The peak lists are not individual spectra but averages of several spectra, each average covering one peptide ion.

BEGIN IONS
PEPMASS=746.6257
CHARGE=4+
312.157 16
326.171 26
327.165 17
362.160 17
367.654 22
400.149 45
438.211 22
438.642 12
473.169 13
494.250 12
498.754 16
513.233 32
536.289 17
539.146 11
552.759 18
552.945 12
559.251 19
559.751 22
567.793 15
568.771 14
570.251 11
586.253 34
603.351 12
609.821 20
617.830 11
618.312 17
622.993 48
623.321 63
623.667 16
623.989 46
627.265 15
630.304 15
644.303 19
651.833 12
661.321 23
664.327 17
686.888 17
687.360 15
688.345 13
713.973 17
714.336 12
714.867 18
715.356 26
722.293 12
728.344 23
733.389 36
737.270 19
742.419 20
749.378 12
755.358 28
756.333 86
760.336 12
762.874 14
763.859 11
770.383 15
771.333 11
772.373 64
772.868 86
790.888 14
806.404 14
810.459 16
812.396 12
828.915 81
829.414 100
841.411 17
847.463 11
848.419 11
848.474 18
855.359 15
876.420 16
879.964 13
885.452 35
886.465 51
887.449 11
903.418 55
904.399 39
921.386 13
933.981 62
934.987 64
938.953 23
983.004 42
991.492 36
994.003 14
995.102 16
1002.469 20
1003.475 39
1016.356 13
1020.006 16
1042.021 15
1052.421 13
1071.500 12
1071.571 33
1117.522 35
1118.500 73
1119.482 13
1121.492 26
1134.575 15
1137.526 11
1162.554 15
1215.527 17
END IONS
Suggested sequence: DFHIGWFVDPLIN(deam)GHYPQIMQDLVK
Chance of being right: 99%
Mods: deamidation on N13
Calculated monoisotopic mass: 2982.4738 Da
Matched intensity: 51%
Order taken from the database: D1-H3, G14-H15, P17-I19, M20-K25
Assigned peaks: {"733.389": "y6", "1071.571": "y9", "536.289": "y9^2", "617.830": "y10^2", "714.867": "y12^2", "772.373": "y13^2", "828.915": "y14^2", "552.945": "y14^3", "885.452": "y15^2", "933.981": "y16^2", "622.993": "y16^3", "991.492": "y17^2", "661.321": "y17^3", "400.149": "b3", "513.233": "b4", "570.251": "b5", "756.333": "b6", "903.418": "b7", "1002.469": "b8", "1117.522": "b9", "559.251": "b9^2", "664.327": "b11^2", "715.356": "y6-H2O", "829.414": "y7-NH3", "763.859": "y13-NH3^2", "876.420": "y15-H2O^2", "983.004": "y17-NH3^2", "728.344": "a6", "312.157": "VDP internal", "326.171": "DPL internal", "362.160": "FVD internal", "473.169": "N(deam)GHY internal", "494.250": "HIGW internal", "559.751": "b9^2+i", "623.321": "y16^3+i", "772.868": "y13^2+i"}

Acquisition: Sample origin: Zea mays. Fragmentation was done with CID.